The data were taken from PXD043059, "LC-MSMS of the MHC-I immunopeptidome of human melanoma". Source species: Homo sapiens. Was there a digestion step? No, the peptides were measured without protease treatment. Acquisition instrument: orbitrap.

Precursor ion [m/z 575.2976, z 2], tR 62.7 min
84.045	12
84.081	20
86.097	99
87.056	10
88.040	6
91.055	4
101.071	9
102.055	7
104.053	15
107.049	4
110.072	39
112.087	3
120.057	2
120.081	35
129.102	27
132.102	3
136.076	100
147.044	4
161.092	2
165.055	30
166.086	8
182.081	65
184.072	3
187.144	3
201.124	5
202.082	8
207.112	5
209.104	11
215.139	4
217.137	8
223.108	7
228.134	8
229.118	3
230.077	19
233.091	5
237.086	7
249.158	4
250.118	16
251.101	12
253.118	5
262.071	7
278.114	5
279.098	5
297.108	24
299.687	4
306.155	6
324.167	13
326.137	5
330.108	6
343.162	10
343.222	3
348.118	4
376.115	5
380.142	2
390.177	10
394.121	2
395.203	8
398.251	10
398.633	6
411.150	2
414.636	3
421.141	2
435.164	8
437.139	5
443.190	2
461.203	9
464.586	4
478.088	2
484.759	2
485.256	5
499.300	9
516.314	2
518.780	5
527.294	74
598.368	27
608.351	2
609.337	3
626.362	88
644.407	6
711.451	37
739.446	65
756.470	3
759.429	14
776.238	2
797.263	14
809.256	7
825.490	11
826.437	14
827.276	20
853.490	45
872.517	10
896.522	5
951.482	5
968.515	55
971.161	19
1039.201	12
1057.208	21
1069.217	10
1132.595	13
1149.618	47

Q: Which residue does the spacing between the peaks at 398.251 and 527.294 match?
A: A residue mass of 129.043, that of glutamate (E), matches the observed gap of 129.043.

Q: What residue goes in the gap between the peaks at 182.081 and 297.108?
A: gap=115.027; residue=aspartate (D); residue mass=115.027

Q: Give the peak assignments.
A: 136.076 (imm. Y); 86.097 (imm. L/I); 626.362 (b5); 527.294 (b4); 182.081 (y1); 739.446 (b6); 968.515 (b8); 853.490 (b7); 711.451 (a6); 598.368 (a5); 297.108 (y2); 230.077 (ND internal); 84.045 (imm. E-H2O); 825.490 (a7); 87.056 (imm. N); 398.251 (b3); 343.162 (LND internal); 101.071 (imm. Q); 499.300 (a4); 202.082 (ND-CO internal); 228.134 (LN internal); 102.055 (imm. E); 88.040 (imm. D); 951.482 (b8-NH3); 279.098 (y2-H2O); 201.124 (EV-CO internal); 229.118 (EV internal); 609.337 (b5-NH3); 112.087 (imm. R-NH3); 484.759 (b8^2); 411.150 (y3); 394.121 (y3-NH3); 608.351 (b5-H2O)

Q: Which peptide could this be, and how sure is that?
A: RLQEVLNDY, probability 99%

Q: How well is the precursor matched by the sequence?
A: -1.7 ppm, based on a calculated m/z of 575.2986.

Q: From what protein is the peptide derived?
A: Protein LTV1 homolog (LTV1, Q96GA3), residues 293 to 301.